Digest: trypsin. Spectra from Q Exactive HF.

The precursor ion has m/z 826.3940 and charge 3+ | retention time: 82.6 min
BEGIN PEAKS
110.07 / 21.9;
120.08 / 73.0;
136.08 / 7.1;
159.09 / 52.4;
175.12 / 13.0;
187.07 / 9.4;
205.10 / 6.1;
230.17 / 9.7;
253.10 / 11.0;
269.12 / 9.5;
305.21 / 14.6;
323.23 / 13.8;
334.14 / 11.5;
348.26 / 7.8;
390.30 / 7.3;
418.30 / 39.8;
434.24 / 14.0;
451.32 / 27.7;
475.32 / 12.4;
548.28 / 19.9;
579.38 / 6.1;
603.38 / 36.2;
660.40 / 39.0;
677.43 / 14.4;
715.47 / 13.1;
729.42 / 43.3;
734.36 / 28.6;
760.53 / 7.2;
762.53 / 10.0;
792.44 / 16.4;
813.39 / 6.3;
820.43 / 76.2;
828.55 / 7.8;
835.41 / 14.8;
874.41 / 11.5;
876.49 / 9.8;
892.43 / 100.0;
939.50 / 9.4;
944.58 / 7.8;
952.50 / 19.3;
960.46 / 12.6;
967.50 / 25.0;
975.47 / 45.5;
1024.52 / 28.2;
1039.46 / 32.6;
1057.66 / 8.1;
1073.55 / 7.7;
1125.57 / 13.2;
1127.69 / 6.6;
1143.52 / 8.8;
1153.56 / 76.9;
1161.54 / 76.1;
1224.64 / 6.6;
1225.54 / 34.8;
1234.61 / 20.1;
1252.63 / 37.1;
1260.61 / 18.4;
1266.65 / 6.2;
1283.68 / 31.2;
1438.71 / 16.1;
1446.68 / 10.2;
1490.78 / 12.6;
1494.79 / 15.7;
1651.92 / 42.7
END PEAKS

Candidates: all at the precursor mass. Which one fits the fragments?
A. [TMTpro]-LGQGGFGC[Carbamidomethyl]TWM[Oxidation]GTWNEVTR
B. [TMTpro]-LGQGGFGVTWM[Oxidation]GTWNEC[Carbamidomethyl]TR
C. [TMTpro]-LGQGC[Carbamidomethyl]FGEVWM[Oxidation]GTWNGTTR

The peptide is [TMTpro]-LGQGC[Carbamidomethyl]FGEVWM[Oxidation]GTWNGTTR (C). Matched fragment ions of the b and y series: 5 for A, 5 for B and 18 for C.

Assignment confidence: 99%
Interpreted peaks: 120.08: Imm-F, 159.09: Imm-W, 175.12: y1, 187.07: internal GE, 205.10: internal FG, 305.21: whole tag, 334.14: internal FGE, 390.30: a1, 418.30: b1, 434.24: y4, 475.32: b2, 548.28: y5, 603.38: b3, 660.40: b4, 734.36: y6, 792.44: a5, 820.43: b5, 835.41: y7, 874.41: y8-H2O, 892.43: y8, 939.50: a6, 967.50: b6, 975.47: y9-CH4SO, 1024.52: b7, 1039.46: y9, 1125.57: a8, 1153.56: b8, 1161.54: y10-CH4SO, 1224.64: a9, 1225.54: y10, 1234.61: b9-H2O, 1252.63: b9, 1260.61: y11-CH4SO, 1438.71: b10, 1446.68: y13-CH4SO